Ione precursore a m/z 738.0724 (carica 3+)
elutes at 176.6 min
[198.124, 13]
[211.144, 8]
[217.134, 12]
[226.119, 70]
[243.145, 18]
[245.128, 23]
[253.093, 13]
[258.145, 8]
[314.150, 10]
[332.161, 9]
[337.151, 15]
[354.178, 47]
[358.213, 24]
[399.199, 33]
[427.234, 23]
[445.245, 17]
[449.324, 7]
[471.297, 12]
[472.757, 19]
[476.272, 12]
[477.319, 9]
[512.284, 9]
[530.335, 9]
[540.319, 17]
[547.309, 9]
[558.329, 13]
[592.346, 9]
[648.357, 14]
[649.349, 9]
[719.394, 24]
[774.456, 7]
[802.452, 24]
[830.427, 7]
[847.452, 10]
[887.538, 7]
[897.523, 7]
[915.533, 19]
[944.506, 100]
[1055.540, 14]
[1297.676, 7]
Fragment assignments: 476.272 y4, 547.309 y5 +A, 648.357 y6 +T, 719.394 y7 +A, 847.452 y8 +Q, 944.506 y9 +P, 472.757 y9 2+, 1297.676 y12 +PQQ, 211.144 b2 +LP, 358.213 b3 +F, 445.245 b4 +S, 558.329 b5 +L, 802.452 b7 +PF, 915.533 b8 +L, 258.145 y2-H2O, 830.427 y8-NH3, 1055.540 y10-NH3, 427.234 b4-H2O, 540.319 b5-H2O, 897.523 b8-H2O, 530.335 a5, 774.456 a7, 887.538 a8, 198.124 int(PQ-CO), 217.134 int(PF-CO), 226.119 int(PQ), 245.128 int(PF), 314.150 int(PFS-H2O), 332.161 int(PFS), 354.178 int(PQQ), 471.297 int(LPFL)
Peptide call: LPFSLPFLPQQPQATASLEK
Reliability: very high
Mods: none
Precursor mass error: +0.6 ppm
Backbone bonds with an ion: 12 of 19
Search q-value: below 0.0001
Organism: Chlorobaculum tepidum

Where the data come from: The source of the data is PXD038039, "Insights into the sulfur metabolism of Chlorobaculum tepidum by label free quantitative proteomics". In terms of species, the sample is from Chlorobaculum tepidum TLS. Experimental condition: material: whole cell lysate; time: 40 hours post incubation. Proteolysis: trypsin. Ion dissociation was performed by HCD.